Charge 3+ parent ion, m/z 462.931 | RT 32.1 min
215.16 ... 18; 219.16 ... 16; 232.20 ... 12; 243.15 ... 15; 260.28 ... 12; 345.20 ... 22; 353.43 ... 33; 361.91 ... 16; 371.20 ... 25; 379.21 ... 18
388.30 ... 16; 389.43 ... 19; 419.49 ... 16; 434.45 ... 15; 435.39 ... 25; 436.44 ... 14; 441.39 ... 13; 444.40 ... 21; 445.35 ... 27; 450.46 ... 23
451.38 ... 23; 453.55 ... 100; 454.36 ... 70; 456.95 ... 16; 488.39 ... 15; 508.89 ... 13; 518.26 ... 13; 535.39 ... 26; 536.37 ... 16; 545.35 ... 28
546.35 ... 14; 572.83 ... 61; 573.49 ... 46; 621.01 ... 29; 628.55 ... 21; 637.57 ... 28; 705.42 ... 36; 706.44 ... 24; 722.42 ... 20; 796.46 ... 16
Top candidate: IEKFFPHVLEK
Conf.: high, 99%
Bond coverage: 8 of 10 | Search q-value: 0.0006 | Measured neutral mass: 1385.771 Da | Order taken from the database: P6-H7, L9-E10
Peak annotations: 215.16 = a2, 243.15 = b2, 361.91 = y6++, 371.20 = b3 or y3-H2O, 389.43 = y3, 435.39 = y7++, 441.39 = b7-H2O++, 450.46 = b7++, 456.95 = precursor-H2O+++, 488.39 = y4, 508.89 = y8++, 518.26 = b4, 572.83 = y9++, 621.01 = b10++, 637.57 = y10++, 722.42 = y6

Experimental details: Sample conditions: run type: standard; material: synthetic tryptic peptide pool. The instrument was Orbitrap Fusion ETD, and the fragmentation method was CID. Fragment masses are of low resolution, good to about 0.5 m/z. These are synthetic peptides, not a digest.